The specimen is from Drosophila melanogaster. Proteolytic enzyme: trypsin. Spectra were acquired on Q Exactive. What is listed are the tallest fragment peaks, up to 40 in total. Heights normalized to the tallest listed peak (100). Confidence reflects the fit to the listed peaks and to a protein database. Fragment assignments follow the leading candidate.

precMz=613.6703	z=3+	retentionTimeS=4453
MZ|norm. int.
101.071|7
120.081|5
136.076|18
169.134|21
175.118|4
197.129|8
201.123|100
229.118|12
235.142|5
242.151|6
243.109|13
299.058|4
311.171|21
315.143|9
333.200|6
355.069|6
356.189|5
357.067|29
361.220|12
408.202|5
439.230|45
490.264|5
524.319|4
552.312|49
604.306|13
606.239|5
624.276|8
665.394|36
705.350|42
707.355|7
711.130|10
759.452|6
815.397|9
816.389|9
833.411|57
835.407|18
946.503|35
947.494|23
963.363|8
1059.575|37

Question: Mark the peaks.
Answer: Imm-Q 101.071, int. PV-CO 169.134, y1 175.118, int. PV 197.129, a2 201.123, b2 229.118, int. QI 242.151, int. NQ 243.109, int. PVN 311.171, y3 361.220, y7-H2O^2+ 408.202, int. PVNQ 439.230, y4 490.264, int. PVNQI 552.312, y5 604.306, int. PVNQII 665.394, y6 705.350, y7-H2O 815.397, y7-NH3 816.389, y7 833.411, y8 946.503, y9 1059.575

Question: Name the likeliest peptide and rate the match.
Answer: DIPVNQIIIQTNESVR 99%

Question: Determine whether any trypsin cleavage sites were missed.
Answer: There are none.